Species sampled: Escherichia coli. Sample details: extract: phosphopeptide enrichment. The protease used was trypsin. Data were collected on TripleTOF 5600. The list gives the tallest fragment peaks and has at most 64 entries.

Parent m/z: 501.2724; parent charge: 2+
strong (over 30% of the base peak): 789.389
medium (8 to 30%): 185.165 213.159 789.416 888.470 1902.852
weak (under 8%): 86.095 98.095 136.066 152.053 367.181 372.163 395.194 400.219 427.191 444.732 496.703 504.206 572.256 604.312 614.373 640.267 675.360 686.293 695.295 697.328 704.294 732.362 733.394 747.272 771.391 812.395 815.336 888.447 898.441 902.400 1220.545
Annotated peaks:
789.389: y7
395.194: y7^2
888.447: y8 +V
444.732: y8^2
213.159: b2 +LV
185.165: a2
86.095: immonium L/I
Call: LVNYPPNGK
Posterior probability: 60%
Precursor neutral mass: 1000.530 Da